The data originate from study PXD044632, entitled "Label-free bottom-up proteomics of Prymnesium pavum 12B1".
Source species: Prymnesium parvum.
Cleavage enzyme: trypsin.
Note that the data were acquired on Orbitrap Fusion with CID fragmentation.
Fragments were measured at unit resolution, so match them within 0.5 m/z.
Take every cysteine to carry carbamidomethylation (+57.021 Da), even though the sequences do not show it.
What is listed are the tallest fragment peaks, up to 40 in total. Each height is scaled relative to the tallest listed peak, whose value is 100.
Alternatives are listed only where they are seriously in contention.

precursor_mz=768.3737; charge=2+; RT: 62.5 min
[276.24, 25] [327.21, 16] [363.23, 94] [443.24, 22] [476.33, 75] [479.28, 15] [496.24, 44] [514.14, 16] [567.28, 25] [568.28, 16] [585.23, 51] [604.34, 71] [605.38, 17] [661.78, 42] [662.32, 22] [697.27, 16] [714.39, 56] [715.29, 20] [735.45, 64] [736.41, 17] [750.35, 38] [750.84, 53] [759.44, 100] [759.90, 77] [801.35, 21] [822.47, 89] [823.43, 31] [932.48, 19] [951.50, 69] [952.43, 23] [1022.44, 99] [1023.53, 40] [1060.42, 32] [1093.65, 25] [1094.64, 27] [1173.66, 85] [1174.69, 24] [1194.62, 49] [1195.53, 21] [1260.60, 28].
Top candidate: NVQTAAESMQLSTR
How sure: secure, 99%
Modifications: none; Chemical formula: C61H106N20O24S; Error: -5.3 ppm; Bonds covered: 11 of 13; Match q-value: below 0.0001; Precursor neutral mass: 1534.733 Da
Ions assigned: 759.44 is p-H2O++, 1022.44 is y9, 363.23 is y3, 822.47 is y7, 1173.66 is b11, 476.33 is y4, 604.34 is y5, 951.50 is y8, 735.45 is y6, 714.39 is b7, 585.23 is b6, 1194.62 is y11, 496.24 is b5-H2O, 661.78 is y12++, 1023.53 is y9 13C, 1060.42 is b10, 823.43 is y7 13C, 1260.60 is b12, 1093.65 is y10, 276.24 is y2, 567.28 is b6-H2O, 1174.69 is b11 13C, 952.43 is y8 13C, 443.24 is b4, 1195.53 is y11 13C, 801.35 is b8, 715.29 is b7 13C, 932.48 is b9, 736.41 is y6 13C, 605.38 is y5 13C, 697.27 is b7-NH3